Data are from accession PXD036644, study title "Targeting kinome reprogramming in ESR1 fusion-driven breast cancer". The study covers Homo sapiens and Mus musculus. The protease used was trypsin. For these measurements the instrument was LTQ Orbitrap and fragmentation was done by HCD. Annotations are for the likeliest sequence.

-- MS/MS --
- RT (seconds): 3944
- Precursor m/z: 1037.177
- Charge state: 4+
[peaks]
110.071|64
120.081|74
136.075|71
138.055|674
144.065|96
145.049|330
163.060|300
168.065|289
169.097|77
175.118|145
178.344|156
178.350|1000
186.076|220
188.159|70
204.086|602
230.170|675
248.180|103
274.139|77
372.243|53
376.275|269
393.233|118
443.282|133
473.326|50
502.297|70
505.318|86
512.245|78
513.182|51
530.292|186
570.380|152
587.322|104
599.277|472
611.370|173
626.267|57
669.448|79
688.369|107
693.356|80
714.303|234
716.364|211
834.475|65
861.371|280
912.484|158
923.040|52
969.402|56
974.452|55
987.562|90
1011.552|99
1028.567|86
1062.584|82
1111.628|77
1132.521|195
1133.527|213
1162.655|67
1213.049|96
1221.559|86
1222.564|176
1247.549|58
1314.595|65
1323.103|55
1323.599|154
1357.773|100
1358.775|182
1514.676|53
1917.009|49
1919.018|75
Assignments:
- immonium H, 110.071
- immonium F, 120.081
- immonium Y, 136.075
- oxonium HexNAc fragment, 138.055
- oxonium HexNAc fragment, 144.065
- oxonium HexNAc-2H2O, 168.065
- y1, 175.118
- oxonium HexNAc-H2O, 186.076
- oxonium HexNAc, 204.086
- whole tag, 230.170
- b1, 393.233
- a2, 502.297
- y4, 512.245
- b2, 530.292
- y5, 599.277
- b3, 693.356
- y6, 714.303
- y7, 861.371
- y8, 974.452
- y10, 1132.521
- y10 isotope, 1133.527
- Y0++, 1221.559
- y11, 1247.549
- Y1++, 1323.103
- Y1++ isotope, 1323.599
Rank 1: [+229.1629]-YHYN[+1702.5813]GSLMDGTLFDSSYSR selected as M+1
Confidence in the match: high, 90%
Formula: C169[13C]4H263N28[15N]O85S
Matched intensity: 50%
Cleavages seen: 11 of 18
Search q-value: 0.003
Measured neutral mass: 4144.679 Da (M+1 peak)